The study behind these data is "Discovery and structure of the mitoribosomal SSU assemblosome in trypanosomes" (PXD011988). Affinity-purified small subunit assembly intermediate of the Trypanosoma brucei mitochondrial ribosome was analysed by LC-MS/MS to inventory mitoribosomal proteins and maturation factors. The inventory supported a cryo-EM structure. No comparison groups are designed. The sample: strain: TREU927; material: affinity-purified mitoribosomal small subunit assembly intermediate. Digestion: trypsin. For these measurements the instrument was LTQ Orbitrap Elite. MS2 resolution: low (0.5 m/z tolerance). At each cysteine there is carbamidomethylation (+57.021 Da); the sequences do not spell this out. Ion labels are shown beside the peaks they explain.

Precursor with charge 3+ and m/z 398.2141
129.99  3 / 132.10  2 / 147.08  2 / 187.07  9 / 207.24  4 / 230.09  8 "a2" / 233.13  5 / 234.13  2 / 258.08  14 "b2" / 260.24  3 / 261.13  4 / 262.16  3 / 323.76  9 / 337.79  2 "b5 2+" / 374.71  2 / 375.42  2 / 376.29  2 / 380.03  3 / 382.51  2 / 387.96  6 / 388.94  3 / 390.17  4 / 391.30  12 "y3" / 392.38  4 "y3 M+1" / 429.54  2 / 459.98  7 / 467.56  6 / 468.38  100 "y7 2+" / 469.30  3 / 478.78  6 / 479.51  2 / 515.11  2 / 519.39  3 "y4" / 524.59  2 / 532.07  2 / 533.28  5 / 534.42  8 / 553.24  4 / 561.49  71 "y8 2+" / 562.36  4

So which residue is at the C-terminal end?
That is lysine (K).

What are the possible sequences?
- AWRPYQMLK | 0.99